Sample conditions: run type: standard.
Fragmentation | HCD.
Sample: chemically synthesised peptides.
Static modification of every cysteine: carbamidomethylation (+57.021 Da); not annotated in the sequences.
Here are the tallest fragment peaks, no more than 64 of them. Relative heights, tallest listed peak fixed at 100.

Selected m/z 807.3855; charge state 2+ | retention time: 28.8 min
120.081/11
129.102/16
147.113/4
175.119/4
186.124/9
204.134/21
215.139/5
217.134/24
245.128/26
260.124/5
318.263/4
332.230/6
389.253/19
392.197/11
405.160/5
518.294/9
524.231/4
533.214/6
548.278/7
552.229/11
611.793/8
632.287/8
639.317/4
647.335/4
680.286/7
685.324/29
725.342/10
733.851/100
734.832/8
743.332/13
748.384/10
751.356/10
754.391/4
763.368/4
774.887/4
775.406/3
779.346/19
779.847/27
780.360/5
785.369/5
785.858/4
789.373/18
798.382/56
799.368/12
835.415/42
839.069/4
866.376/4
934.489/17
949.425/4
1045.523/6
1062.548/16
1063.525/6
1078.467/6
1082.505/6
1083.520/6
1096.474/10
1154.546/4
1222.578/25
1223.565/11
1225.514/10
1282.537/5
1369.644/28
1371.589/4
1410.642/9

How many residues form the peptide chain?
14 residues.

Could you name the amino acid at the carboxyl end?
K, lysine.

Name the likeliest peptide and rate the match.
FPFCQVSTEEGKGK [almost certain, 99%]

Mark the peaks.
immonium F at 120.081; y1-H2O at 129.102; y1 at 147.113; y2-H2O at 186.124; y2 at 204.134; a2 at 217.134; b2 at 245.128; y3 at 332.230; y4 at 389.253; b3 at 392.197; PFC internal at 405.160; y5 at 518.294; a4 at 524.231; PFCQ internal at 533.214; b4 at 552.229; y11++ at 611.793; PFCQV internal at 632.287; y6 at 647.335; b5 at 680.286; y12++ at 685.324; y13-NH3++ at 725.342; y13++ at 733.851; y7 at 748.384; a6 at 751.356; b6 at 779.346; prec-H2O++ at 798.382; y8 at 835.415; y9 at 934.489; b8-H2O at 949.425; y10-NH3 at 1045.523; y10 at 1062.548; b9-H2O at 1078.467; b9 at 1096.474; y11 at 1222.578; b10 at 1225.514; b11 at 1282.537; y12 at 1369.644; b12 at 1410.642

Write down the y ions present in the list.
y1, y2, y3, y4, y5, y6, y7, y8, y9, y10, y11, y12 and y13.